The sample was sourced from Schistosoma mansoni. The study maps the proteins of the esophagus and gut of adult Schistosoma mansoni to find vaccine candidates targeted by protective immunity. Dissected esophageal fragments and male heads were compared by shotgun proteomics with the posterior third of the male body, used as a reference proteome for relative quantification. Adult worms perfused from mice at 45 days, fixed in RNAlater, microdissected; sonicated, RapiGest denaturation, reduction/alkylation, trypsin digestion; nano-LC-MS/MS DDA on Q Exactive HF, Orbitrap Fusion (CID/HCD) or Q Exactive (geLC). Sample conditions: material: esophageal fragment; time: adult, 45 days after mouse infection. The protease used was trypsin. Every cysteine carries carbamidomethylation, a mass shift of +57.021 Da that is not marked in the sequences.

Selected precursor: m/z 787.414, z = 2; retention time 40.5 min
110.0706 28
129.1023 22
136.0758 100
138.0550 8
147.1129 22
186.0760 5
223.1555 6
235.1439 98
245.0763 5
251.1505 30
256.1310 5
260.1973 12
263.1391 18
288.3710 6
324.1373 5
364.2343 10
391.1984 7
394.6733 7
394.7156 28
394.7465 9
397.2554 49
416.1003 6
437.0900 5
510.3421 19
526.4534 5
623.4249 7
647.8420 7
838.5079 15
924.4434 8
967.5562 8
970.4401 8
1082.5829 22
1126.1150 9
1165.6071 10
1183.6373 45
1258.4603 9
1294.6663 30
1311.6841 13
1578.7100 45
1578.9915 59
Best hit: YVQTDESQLIHIK - very strong, 99%
Modified residues: none | Calculated monoisotopic mass: 1572.8148 Da | Explained intensity: 71% | Bonds covered: 10 of 12 | From protein: Protein CASC3 (A0A5K4F2I5) | Residues: 820-832 | Taxon: Schistosoma mansoni | Order not shown by the fragments: Y1-V2, S7-Q8
Labelled peaks: 110.0706 immonium H | 129.1023 y1-H2O | 136.0758 immonium Y | 147.1129 y1 | 223.1555 int(IH-CO) | 235.1439 a2 | 245.0763 int(DE) | 251.1505 int(IH) | 260.1973 y2 | 263.1391 b2 | 364.2343 int(LIH) | 391.1984 b3 | 397.2554 y3 | 510.3421 y4 | 623.4249 y5 | 647.8420 y11-NH3^2+ | 838.5079 y7 | 967.5562 y8 | 1082.5829 y9 | 1183.6373 y10 | 1294.6663 y11-NH3 | 1311.6841 y11